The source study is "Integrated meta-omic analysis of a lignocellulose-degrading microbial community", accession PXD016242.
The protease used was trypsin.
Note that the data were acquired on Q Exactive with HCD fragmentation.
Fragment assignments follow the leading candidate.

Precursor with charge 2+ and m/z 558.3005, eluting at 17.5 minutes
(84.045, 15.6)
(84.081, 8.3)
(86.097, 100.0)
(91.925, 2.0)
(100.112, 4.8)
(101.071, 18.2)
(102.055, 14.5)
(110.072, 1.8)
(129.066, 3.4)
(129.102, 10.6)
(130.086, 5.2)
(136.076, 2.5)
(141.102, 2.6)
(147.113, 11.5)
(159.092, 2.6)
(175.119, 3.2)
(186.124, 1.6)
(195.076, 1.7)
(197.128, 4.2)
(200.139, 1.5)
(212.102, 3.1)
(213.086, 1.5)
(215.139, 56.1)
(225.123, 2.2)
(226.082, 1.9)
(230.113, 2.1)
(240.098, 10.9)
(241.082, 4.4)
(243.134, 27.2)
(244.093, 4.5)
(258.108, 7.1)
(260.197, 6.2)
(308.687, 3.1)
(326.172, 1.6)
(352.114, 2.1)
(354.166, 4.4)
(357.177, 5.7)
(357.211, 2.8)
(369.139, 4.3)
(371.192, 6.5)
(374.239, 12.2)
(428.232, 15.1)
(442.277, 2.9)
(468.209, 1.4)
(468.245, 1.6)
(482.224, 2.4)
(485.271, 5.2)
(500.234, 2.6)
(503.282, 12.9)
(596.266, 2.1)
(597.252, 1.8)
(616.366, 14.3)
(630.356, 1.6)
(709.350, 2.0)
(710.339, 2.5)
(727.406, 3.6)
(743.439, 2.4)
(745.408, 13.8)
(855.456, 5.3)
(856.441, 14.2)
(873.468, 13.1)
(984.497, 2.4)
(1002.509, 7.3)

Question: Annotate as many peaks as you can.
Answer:
  84.05 E-H2O immonium
  84.08 K-NH3 immonium
  86.10 L/I immonium
  101.07 Q immonium
  102.06 E immonium
  129.10 y1-H2O
  130.09 y1-NH3
  147.11 y1
  215.14 a2
  225.12 b2-H2O
  226.08 internal EN-H2O
  230.11 internal EQ-CO
  240.10 internal EQ-H2O
  243.13 b2
  244.09 internal EN
  258.11 internal EQ
  260.20 y2
  308.69 y5(2+)
  354.17 b3-NH3
  357.18 internal LEN
  357.21 y3-NH3
  371.19 b3
  374.24 y3
  428.23 y7-H2O(2+)
  482.22 b4-H2O
  485.27 y4-H2O
  500.23 b4
  503.28 y4
  616.37 y5
  745.41 y6
  855.46 y7-H2O
  856.44 y7-NH3
  873.47 y7
  984.50 y8-H2O
  1002.51 y8

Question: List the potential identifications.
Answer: {"LEQELENLK": "99%"}